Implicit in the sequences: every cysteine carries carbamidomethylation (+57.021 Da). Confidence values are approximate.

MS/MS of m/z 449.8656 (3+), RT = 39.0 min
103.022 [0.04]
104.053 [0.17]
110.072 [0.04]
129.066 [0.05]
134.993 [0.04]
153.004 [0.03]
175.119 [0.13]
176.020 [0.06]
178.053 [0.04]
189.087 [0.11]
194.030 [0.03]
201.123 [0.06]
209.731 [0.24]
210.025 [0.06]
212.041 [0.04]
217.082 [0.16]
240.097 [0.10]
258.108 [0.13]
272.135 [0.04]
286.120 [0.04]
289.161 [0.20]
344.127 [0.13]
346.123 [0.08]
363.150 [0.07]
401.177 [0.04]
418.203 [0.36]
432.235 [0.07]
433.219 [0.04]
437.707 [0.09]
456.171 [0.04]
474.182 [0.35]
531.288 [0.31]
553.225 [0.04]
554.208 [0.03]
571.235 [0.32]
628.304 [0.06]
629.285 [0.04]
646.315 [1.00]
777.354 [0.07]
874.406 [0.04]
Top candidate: SEEQPMDLENR
Certainty: near certain
Theoretical neutral mass: 1346.5772 Da
Error: -1.7 ppm
Intensity explained: 81%
Source protein: Remodeling and spacing factor 1 (RSF1, Q96T23)
Location: 255-265
Protein's organism: Homo sapiens
Annotation:
175.119,y1
289.161,y2
418.203,y3
531.288,y4
646.315,y5
777.354,y6
874.406,y7
437.707,y7++
217.082,b2
346.123,b3
474.182,b4
571.235,b5
272.135,y2-NH3
401.177,y3-NH3
628.304,y5-H2O
629.285,y5-NH3
456.171,b4-H2O
553.225,b5-H2O
554.208,b5-NH3
189.087,a2
240.097,EQ-H2O internal
258.108,EQ internal
344.127,PMD internal
104.053,M immonium

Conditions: The biological source of the sample is Homo sapiens. Recorded for this sample: strain: U2OS; material: cells; extract: SUMO-modified peptides enriched; method: Q Exactive HF, unfractionated; fraction: unfractionated. Proteins were cut into peptides with trypsin. The technique used to fragment the peptides was HCD.